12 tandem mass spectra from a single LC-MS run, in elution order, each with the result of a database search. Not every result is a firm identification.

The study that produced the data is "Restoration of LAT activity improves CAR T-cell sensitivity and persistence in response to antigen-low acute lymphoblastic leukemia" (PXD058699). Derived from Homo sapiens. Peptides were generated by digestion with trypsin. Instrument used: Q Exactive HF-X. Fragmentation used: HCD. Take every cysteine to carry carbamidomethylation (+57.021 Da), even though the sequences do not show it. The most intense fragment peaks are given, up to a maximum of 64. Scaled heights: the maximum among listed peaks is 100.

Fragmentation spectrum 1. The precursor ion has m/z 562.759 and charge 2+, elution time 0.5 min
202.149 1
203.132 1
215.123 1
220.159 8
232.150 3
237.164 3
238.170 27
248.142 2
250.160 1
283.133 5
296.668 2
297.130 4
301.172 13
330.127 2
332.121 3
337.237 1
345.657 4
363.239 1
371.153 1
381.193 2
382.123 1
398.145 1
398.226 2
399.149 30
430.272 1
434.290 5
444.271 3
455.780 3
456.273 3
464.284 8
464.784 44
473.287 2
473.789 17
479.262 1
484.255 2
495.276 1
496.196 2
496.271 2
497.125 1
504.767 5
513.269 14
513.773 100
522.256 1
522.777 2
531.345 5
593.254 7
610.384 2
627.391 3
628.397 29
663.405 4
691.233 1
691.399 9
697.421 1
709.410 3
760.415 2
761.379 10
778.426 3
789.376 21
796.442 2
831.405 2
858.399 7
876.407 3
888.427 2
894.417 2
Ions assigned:
513.773: prec-98^2+
399.149: b3-98
628.397: y6
238.170: y2
789.376: b7-98
220.159: y2-18
593.254: b5-98
434.290: y4
531.345: y5
345.657: b6-98^2+
297.130: b5-98^2+
232.150: b2-98
876.407: b8-98
496.196: b4-98
610.384: y6-18
330.127: b2
691.233: b5
430.272: y8-98^2+
697.421: y7-98
479.262: y8^2+
497.125: b3
337.237: y3
Rank 1: S(ph)R(+6)S(ph)PPPVSK(+4), probability 90%
Residues the ladder does not order: S8-K9

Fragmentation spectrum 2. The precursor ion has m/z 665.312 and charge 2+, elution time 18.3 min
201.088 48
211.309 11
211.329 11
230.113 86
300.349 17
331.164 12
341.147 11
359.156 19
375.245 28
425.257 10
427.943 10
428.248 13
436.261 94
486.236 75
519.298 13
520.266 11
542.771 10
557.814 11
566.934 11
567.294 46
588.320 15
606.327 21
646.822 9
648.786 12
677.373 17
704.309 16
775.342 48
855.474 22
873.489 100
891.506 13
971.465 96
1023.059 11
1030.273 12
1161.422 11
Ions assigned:
873.489: y9-98
971.465: y9
436.261: y4
230.113: b3
486.236: y9^2+
775.342: y7
201.088: internal AE
606.327: y6-98
359.156: b4
677.373: y7-98
704.309: y6
519.298: y5-98
331.164: a4
341.147: b4-18
Rank 1: SAAEPVAST(ph)PASR(+6), probability 85%; SAAEPVAS(ph)TPASR(+6), probability 5%
Residues the ladder does not order: S1-A3, P5-V6, S8-T9, P10-R13

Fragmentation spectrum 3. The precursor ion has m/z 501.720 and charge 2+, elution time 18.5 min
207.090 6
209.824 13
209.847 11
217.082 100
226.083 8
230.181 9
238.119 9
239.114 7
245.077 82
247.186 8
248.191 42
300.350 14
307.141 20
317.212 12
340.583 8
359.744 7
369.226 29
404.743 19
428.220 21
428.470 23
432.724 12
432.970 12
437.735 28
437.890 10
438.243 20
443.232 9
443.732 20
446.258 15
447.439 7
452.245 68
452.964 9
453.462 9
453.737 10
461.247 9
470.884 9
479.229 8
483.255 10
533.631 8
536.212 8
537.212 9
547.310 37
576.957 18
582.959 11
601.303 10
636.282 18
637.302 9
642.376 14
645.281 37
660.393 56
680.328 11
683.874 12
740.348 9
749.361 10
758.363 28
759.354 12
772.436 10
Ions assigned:
217.082: a2
245.077: b2
660.393: y6-98
248.191: y2
645.281: y5
547.310: y5-98
758.363: y6
446.258: y4-98
317.212: y3-98
740.348: y6-18
230.181: y2-18
Rank 1: DELTES(ph)PK(+4), probability 45%; none of these, probability 55%

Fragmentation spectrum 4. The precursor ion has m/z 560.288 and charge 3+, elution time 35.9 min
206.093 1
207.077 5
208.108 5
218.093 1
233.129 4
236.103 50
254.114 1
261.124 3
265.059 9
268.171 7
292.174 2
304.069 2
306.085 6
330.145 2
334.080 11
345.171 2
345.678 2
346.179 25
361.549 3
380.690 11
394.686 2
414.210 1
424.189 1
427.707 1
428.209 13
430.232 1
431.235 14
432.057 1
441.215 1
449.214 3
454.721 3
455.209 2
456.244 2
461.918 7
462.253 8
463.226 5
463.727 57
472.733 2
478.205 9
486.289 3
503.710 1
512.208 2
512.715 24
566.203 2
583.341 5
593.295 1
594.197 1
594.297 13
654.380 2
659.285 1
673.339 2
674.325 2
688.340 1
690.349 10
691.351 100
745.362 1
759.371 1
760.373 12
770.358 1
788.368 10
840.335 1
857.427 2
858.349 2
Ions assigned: no assignments
Rank 1: no reliable match

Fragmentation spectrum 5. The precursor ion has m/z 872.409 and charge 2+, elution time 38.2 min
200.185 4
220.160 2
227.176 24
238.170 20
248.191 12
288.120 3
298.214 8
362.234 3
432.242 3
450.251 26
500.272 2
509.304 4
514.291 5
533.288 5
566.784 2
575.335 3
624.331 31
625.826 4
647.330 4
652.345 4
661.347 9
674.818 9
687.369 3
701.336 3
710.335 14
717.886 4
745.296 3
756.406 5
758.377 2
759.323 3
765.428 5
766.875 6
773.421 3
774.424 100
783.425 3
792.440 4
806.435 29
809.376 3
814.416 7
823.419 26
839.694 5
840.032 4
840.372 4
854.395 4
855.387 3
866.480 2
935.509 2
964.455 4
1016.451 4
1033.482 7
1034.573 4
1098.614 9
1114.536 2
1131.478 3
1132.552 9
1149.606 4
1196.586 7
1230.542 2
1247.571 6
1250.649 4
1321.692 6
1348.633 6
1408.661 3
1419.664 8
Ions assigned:
823.419: prec-98^2+
450.251: y4
227.176: b2
238.170: y2
710.335: y13-98^2+
674.818: y12-98^2+
1132.552: y10-98
298.214: b3
1419.664: y13-98
1196.586: b11-98
1033.482: y9-98
1348.633: y12-98
766.875: y14-98^2+
1247.571: y11-98
533.288: y5-98
514.291: b5
647.330: y6-98
964.455: y8
759.323: y13^2+
1408.661: b13-98
432.242: y4-18
745.296: y6
1131.478: y9
288.120: internal ATD
866.480: y8-98
220.160: y2-18
1230.542: y10
566.784: y10-98^2+
Rank 1: ILATDVS(ph)SK(+4)NT(ph)PDSK(+4), probability 98%
Residues the ladder does not order: T4-D5, S8-K9, N10-T11, P12-D13, S14-K15

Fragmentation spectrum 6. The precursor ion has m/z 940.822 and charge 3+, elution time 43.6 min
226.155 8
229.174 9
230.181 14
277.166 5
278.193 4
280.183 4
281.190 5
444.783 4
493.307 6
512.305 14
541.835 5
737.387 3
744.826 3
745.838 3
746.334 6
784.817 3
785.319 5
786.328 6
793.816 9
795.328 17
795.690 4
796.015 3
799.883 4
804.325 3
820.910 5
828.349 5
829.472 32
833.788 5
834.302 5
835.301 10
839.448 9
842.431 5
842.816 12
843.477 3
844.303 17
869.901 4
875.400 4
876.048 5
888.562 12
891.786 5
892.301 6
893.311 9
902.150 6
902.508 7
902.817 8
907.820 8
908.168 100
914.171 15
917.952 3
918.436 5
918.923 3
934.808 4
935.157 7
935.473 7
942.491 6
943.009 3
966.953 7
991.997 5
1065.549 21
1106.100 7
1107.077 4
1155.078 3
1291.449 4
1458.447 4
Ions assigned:
908.168: prec-98^3+
829.472: b16-98^2+
1065.549: y9
512.305: y4
888.562: b8
839.448: y7
966.953: y17^2+
1106.100: b21-98^2+
493.307: b9^2+
918.436: y16^2+
820.910: y15-98^2+
541.835: b10^2+
934.808: prec-18^3+
278.193: y2
869.901: y15^2+
444.783: b8^2+
1155.078: b21^2+
Rank 1: R(+6)R(+6)PGAQPLPPPPPSQS(ph)PEPTEPHPR(+6), probability 85%; R(+6)R(+6)PGAQPLPPPPPS(ph)QSPEPTEPHPR(+6), probability 5%
Residues the ladder does not order: R1-L8, P11-S16, P17-E18, P19-E21, P22-H23, P24-R25

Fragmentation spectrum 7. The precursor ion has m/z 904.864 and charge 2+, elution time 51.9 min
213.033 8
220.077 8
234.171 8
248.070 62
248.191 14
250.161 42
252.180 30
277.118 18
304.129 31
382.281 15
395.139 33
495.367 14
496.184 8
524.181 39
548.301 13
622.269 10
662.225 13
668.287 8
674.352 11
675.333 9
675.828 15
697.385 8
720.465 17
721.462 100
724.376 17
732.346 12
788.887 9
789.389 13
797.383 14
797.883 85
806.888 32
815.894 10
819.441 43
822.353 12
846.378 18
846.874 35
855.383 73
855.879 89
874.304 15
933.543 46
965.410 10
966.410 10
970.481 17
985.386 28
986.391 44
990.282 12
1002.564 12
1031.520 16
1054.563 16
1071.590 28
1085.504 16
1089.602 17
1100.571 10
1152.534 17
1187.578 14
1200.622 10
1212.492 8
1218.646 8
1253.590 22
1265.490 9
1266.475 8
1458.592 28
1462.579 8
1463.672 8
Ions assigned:
721.462: y6-98
855.879: prec-98^2+
248.070: b2
933.543: y8-98
819.441: y6
250.161: y2-98
524.181: b4
395.139: b3
1031.520: y8
382.281: y3-98
495.367: y4-98
1187.578: y10-98
732.346: y12-98^2+
496.184: a4
220.077: a2
1463.672: y12-98
Rank 1: SCFESS(ph)PDPELK(+4)S(ph)R(+6), probability 85%; SCFES(ph)SPDPELK(+4)S(ph)R(+6), probability 15%
Residues the ladder does not order: S1-C2, S5-S6, P7-D8, P9-R14

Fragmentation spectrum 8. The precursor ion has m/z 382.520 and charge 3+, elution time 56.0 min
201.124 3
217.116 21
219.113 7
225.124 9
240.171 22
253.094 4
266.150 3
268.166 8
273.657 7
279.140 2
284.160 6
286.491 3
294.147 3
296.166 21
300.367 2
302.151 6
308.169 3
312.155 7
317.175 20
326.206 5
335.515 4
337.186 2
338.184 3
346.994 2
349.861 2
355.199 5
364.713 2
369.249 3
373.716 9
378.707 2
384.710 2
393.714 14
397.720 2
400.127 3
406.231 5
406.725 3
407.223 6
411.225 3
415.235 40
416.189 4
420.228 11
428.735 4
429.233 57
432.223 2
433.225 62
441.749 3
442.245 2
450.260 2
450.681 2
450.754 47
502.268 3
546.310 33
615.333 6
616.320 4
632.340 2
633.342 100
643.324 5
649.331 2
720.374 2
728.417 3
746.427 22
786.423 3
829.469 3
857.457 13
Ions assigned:
633.342: y5
433.225: y3
450.754: y8-98^2+
415.235: b4-98
546.310: y4
746.427: y6
296.166: y2
217.116: y3^2+
317.175: y5^2+
373.716: y6^2+
273.657: y4^2+
219.113: b2
615.333: y5-18
302.151: b3-98
616.320: y5-17
253.094: internal HD
829.469: y7-98
338.184: internal SLH
308.169: y5-18^2+
201.124: internal LS
728.417: y6-18
502.268: b5-98
400.127: b3
364.713: y6-18^2+
279.140: y2-17
349.861: prec-98^3+
Rank 1: FAT(ph)LSLHDR(+6), probability 99%
Residues the ladder does not order: F1-A2, D8-R9

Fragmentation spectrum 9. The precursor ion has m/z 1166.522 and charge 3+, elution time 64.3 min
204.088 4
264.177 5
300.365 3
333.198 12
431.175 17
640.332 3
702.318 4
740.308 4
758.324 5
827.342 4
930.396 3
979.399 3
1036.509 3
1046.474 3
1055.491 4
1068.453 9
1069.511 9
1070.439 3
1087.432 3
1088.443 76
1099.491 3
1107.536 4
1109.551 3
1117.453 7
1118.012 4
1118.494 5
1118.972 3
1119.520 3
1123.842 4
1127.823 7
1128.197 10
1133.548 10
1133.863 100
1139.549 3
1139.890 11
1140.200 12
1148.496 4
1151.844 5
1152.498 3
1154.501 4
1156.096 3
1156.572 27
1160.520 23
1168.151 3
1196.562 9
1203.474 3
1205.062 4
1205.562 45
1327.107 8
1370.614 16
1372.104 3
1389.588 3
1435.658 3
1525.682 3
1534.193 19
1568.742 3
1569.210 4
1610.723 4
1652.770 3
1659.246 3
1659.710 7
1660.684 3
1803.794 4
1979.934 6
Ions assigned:
1133.863: prec-98^3+
1088.443: y8
1205.562: b23^2+
1156.572: b23-98^2+
1160.520: prec-18^3+
1534.193: y28^2+
431.175: b3
1370.614: y25^2+
333.198: b3-98
1196.562: b23-18^2+
1327.107: y24^2+
758.324: b6
264.177: b2
1055.491: y18^2+
1803.794: y15
702.318: y5
740.308: b6-18
827.342: b7-18
1046.474: b20-17^2+
1070.439: y8-18
1525.682: y28-17^2+
1203.474: y9
Rank 1: TR(+6)S(ph)PTESPQSSGSGSR(+6)PVAFSVDPCEEYNDR(+6), probability 90%
Residues the ladder does not order: T1-R2, P4-E6, P8-S13, G14-R16, P17-V22, P24-E26, E27-R31

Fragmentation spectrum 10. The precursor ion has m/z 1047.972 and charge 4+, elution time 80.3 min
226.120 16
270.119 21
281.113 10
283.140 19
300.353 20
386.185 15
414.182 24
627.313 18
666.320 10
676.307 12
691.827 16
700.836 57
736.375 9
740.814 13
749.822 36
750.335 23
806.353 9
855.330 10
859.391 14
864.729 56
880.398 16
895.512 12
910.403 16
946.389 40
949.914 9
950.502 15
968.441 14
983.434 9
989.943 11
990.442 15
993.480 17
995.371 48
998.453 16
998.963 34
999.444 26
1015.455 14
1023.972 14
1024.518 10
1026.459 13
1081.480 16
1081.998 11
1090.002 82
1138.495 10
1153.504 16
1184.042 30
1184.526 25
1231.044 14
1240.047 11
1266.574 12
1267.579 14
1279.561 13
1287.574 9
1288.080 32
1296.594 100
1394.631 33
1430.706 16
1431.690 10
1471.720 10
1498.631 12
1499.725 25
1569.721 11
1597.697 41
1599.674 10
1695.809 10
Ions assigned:
1296.594: y24^2+
1090.002: y20^2+
700.836: b12-98^2+
864.729: y24^3+
1597.697: b13
749.822: b12^2+
1394.631: y13
1288.080: y24-17^2+
1184.042: y22^2+
1499.725: b13-98
414.182: internal PQGM
270.119: y2
283.140: internal PQG
627.313: b11-98^2+
993.480: b8
1081.480: y20-17^2+
226.120: internal PQ
1153.504: y10
880.398: b7
910.403: y8
968.441: y18-17^2+
1267.579: y11 13C
740.814: b12-18^2+
1266.574: y11
895.512: b8-98
1498.631: b12
676.307: b11^2+
1695.809: y16
1287.574: y24-18^2+
Rank 1: S(ph)PPR(+6)EQVIEDNM(ox)VPQGMPEQETTVGAIQDHTESSVHN, probability 90%
Residues the ladder does not order: S1-V7, E9-N11, P14-Q15, G16-M17, P18-E21, T22-V24, G25-A26, Q28-D29, H30-V35, H36-N37

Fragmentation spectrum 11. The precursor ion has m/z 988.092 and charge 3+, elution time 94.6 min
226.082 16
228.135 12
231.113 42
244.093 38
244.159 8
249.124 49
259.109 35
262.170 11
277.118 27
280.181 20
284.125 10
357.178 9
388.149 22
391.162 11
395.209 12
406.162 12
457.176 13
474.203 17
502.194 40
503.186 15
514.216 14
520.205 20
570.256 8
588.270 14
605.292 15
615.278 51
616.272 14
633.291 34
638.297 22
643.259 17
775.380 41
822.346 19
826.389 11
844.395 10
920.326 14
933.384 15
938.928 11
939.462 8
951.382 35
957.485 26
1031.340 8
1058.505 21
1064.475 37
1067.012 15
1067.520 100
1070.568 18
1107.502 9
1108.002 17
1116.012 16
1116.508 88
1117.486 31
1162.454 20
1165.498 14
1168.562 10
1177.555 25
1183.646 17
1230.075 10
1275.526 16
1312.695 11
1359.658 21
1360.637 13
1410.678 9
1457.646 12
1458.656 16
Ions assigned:
1116.508: y19-98^2+
615.278: b5-18
249.124: a2
502.194: b4-18
244.093: internal EN
1064.475: y9-98
259.109: b2-18
951.382: y8-98
633.291: b5
277.118: b2
1177.555: y10-98
388.149: b3-18
638.297: y5
520.205: b4
1162.454: y9
280.181: y2
822.346: y7-98
643.259: internal PGETEE
1275.526: b11
1458.656: y12-98 13C
226.082: internal EN-18
503.186: b4-17
605.292: a5
616.272: b5-17
514.216: internal PGETE
1165.498: y19^2+
920.326: y7
406.162: b3
1457.646: y12-98
395.209: y3
228.135: internal NL
391.162: internal FEN
262.170: y2-18
284.125: internal PGE
1230.075: y21-98^2+
357.178: internal ENL
1031.340: y8-18
Rank 1: EFENLPGETEEK(+4)S(ph)ILLES(ph)DNEDEK(+4), probability 90%; EFENLPGET(ph)EEK(+4)SILLES(ph)DNEDEK(+4), probability 10%
Residues the ladder does not order: E1-F2, P6-E11, K12-L15, L16-E17, S18-D19, N20-E21, E23-K24

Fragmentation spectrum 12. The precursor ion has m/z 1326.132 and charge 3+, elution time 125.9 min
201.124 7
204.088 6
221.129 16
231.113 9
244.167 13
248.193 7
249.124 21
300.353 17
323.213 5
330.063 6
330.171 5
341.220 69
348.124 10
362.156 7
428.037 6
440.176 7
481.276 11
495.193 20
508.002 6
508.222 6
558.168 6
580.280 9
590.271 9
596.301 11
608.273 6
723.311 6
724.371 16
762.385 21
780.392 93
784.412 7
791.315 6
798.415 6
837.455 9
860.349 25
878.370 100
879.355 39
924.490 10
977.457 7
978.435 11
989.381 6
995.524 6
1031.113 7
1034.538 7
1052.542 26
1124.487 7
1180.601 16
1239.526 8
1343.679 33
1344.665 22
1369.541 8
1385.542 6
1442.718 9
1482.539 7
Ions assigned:
878.370: y8
780.392: y8-98
341.220: y3
860.349: y8-18
249.124: b2
495.193: b4
221.129: a2
244.167: y2
596.301: y6-98
481.276: y5-98
348.124: internal TMD
231.113: b2-18
590.271: b5-18
580.280: a5
1239.526: y11
1124.487: y10
362.156: b3-18
508.222: y4
608.273: b5
723.311: b6
791.315: y14-17^2+
Rank 1: FTMDLDS(ph)DEDFS(ph)DFDEKT(ph)DDEDFVPSDAS(ph)PPK, probability 65%; none of these, probability 35%